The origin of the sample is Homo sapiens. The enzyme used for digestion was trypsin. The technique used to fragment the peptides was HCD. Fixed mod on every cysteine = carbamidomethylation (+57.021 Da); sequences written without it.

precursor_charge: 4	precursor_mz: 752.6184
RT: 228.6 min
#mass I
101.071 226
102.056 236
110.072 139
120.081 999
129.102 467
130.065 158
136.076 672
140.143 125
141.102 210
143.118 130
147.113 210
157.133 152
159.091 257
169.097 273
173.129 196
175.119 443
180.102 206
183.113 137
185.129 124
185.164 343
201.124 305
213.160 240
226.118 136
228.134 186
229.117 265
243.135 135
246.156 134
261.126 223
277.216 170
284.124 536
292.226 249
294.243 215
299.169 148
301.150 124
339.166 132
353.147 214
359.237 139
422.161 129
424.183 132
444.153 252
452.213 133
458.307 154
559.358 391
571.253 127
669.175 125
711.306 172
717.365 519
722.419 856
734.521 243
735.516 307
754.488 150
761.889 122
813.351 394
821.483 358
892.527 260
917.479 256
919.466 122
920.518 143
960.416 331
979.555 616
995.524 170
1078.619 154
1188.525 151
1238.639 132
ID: LM(ox)EPYYFVEVQAPADCVSAVYTVLAR (99%)
Calculated monoisotopic mass: 3006.4507 Da | Precursor mass error: -2.1 ppm | Matched intensity: 50% | Source protein: 116 kDa U5 small nuclear ribonucleoprotein component (EFTUD2, Q15029) | Residues: 827-852 | Species: Homo sapiens | Observed mass: 3006.444 Da
Peaks accounted for: 101.071 is immonium Q; 102.056 is immonium E; 120.081 is immonium F; 136.076 is immonium Y; 175.119 is y1; 246.156 is y2; 261.126 is b2; 284.124 is int(PAD); 299.169 is int(VQA); 359.237 is y3; 424.183 is int(PYY); 444.153 is int(PADC); 458.307 is y4; 559.358 is y5; 571.253 is int(PYYF); 722.419 is y6; 813.351 is b6; 821.483 is y7; 892.527 is y8; 960.416 is b7; 979.555 is y9; 1078.619 is y10; 1188.525 is b9; 1238.639 is y11